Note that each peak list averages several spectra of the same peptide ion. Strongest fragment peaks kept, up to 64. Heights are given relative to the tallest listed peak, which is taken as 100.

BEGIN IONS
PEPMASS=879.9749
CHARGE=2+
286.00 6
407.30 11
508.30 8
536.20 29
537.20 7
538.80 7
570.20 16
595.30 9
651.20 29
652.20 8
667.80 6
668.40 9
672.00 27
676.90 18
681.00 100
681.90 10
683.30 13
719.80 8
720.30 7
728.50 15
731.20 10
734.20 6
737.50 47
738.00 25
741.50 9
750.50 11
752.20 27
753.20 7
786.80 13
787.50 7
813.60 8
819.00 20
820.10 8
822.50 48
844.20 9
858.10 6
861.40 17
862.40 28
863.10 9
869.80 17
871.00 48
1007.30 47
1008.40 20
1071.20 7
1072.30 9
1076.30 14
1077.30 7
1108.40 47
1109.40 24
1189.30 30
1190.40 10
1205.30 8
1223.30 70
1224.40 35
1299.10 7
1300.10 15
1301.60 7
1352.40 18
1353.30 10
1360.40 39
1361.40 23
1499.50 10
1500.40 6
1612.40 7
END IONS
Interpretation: DAVLHDTPNILYFIK - 99%
Modifications: none
Molecular formula: C83H127N19O23
Monoisotopic mass: 1757.9352 Da
Bond coverage: 12 of 14
Order not shown by the fragments: P8-I10
Ions assigned: 286.00 b3 | 536.20 b5 | 537.20 b5 iso1 | 538.80 b10^2 | 570.20 y4 | 595.30 b11^2 | 651.20 b6 | 652.20 b6 iso1 | 676.90 b12^2 | 681.00 y11^2 | 683.30 y5 | 734.20 b7-H2O | 737.50 y12^2 | 752.20 b7 | 753.20 b7 iso1 | 786.80 y13^2 | 822.50 y14^2 | 871.00 p-H2O^2 | 1007.30 y8 | 1008.40 y8 iso1 | 1076.30 b10 | 1077.30 b10 iso1 | 1108.40 y9 | 1109.40 y9 iso1 | 1189.30 b11 | 1190.40 b11 iso1 | 1223.30 y10 | 1224.40 y10 iso1 | 1352.40 b12 | 1353.30 b12 iso1 | 1360.40 y11 | 1361.40 y11 iso1 | 1499.50 b13 | 1500.40 b13 iso1 | 1612.40 b14

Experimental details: Material from Escherichia coli was analysed. Fragmentation was done with CID. Expect fragment mass errors of up to 0.5 m/z.